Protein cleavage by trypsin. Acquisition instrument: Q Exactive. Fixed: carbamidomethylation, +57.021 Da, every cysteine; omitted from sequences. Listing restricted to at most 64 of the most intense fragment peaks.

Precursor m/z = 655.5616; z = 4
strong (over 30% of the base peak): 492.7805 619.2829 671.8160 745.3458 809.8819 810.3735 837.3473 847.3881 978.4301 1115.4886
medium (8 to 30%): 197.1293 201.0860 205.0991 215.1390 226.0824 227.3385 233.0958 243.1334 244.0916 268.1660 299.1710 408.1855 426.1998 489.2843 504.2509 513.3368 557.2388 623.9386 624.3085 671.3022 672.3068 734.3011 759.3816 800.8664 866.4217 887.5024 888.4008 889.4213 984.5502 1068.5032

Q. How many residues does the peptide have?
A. Length: 23 residues.

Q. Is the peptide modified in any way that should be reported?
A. No modification to report.

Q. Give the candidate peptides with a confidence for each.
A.
- ENVTMLAELEFGAVHMLDDQNSR (prob. 99%)

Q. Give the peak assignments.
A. 201.09 internal-AE; 205.10 internal-FG; 215.14 internal-EL-CO; 226.08 b2-H2O; 233.10 internal-TM; 243.13 internal-EL; 244.09 b2; 426.20 b4-H2O; 504.25 y4; 557.24 b5-H2O; 619.28 y5; 671.30 b6-NH3; 671.82 y12^2+; 734.30 y6; 745.35 y13^2+; 759.38 b7; 800.87 y14-H2O^2+; 809.88 y14^2+; 847.39 y7; 866.42 y15^2+; 888.40 b8; 978.43 y8; 1115.49 y9

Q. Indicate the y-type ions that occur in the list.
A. y4, y5, y6, y7, y8, y9, y12, y13, y14 and y15.